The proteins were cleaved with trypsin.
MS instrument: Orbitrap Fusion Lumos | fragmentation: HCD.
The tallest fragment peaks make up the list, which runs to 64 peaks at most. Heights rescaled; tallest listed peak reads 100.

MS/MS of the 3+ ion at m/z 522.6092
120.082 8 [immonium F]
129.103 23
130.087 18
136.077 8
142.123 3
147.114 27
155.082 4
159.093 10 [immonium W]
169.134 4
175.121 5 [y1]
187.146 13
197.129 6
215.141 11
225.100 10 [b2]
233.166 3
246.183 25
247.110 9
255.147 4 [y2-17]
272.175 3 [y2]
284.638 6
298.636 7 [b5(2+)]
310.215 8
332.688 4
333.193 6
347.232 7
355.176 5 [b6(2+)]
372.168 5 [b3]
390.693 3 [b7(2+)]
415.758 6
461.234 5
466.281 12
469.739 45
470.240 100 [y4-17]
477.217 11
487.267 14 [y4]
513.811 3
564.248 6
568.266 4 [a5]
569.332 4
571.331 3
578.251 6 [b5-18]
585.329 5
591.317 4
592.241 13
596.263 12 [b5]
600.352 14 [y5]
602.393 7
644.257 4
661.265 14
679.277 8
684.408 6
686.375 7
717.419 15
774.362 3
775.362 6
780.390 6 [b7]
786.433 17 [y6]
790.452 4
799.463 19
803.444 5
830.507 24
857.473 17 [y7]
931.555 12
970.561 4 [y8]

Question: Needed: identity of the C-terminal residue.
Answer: R, that is, arginine.

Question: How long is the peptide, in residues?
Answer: Number of residues: 13.

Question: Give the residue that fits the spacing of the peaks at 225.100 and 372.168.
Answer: The distance between the peaks is 147.068, which fits the residue mass of phenylalanine (F), 147.068.

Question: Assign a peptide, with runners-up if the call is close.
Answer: SHFSHLAWINTPR
Estimated probability: 99%

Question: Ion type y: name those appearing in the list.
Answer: y1, y2, y4, y5, y6, y7 and y8.